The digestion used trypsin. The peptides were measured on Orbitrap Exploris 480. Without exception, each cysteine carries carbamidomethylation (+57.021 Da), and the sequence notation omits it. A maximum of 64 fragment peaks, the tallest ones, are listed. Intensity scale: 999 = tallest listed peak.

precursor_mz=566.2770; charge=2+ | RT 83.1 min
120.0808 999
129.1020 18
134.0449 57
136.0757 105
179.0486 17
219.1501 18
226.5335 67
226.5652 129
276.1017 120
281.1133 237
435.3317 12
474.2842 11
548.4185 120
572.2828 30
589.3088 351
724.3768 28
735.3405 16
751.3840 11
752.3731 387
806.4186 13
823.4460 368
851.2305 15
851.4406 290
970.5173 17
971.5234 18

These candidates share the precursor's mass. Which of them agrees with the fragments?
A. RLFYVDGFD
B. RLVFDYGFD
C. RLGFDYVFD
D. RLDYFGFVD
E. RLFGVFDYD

Which one? C, RLGFDYVFD. b and y ion matches: 3 for A, 3 for B, 6 for C, 2 for D and 2 for E.

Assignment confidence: 0.99
Annotation: F immonium = 120.0808, y1 = 134.0449, Y immonium = 136.0757, y2 = 281.1133, b4 = 474.2842, b5-NH3 = 572.2828, b5 = 589.3088, a6 = 724.3768, b6-NH3 = 735.3405, b6 = 752.3731, a7 = 823.4460, b7 = 851.4406